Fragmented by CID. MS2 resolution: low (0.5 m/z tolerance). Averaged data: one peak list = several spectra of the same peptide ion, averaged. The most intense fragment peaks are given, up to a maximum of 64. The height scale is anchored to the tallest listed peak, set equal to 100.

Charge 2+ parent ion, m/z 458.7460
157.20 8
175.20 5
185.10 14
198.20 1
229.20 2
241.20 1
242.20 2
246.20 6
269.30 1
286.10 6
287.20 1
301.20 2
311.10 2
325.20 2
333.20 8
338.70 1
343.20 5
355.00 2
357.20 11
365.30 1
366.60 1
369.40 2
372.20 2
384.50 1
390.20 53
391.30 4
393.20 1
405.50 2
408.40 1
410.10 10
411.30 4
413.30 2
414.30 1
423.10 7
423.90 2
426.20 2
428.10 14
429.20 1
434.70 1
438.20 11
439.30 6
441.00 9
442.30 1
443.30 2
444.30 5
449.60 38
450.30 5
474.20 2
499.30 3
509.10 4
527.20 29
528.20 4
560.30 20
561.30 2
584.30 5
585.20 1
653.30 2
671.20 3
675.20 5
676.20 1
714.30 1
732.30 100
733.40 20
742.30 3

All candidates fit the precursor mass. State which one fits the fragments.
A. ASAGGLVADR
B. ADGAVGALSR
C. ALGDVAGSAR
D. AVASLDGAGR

C (ALGDVAGSAR). Ion types: b and y; matched: 4 for A, 6 for B, 16 for C and 6 for D.

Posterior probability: 0.99
Annotated peaks:
732.30  y8
390.20  y4
449.60  precursor-18(2+)
527.20  b6
560.30  y6
733.40  y8 M+1
185.10  b2
357.20  b4
438.20  b5-18
157.20  a2
333.20  y3
246.20  y2
444.30  y5-17
175.20  y1
584.30  b7
528.20  b6 M+1
391.30  y4 M+1
742.30  b9
499.30  a6
671.20  b8
653.30  b8-18
561.30  y6 M+1
443.30  y5-18
585.20  b7 M+1